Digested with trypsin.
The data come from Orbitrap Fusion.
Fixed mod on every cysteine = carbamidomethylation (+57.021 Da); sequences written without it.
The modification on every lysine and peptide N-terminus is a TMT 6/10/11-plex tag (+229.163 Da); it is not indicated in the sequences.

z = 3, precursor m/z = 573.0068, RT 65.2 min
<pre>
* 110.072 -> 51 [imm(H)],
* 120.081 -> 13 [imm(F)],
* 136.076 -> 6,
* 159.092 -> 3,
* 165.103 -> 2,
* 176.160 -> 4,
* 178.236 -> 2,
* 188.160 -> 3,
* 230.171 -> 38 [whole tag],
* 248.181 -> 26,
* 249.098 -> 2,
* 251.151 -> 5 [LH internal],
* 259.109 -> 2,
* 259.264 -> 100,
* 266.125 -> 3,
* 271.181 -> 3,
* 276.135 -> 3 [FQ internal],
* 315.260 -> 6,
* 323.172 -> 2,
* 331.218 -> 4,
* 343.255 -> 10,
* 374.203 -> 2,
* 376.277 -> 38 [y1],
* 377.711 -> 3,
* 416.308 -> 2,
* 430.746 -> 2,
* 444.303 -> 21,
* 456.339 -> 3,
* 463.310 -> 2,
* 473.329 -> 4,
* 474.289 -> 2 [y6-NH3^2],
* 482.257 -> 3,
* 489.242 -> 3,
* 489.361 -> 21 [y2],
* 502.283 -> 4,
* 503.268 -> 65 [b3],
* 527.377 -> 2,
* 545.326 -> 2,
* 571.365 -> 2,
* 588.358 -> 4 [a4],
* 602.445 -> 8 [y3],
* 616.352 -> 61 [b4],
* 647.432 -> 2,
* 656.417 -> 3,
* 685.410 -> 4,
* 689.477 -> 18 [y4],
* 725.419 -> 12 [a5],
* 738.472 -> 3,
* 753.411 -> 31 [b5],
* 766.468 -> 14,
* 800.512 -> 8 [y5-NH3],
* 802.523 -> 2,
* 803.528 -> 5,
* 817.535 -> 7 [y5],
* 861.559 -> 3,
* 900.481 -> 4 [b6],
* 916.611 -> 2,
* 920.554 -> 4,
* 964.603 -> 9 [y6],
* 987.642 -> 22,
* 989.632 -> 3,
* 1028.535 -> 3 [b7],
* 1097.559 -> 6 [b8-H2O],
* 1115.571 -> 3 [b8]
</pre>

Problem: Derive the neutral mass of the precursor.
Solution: Applying (m/z − 1.00728) × 3 yields 1715.999 Da.

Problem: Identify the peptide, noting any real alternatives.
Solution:
  GTDLHFQSLIK (98%)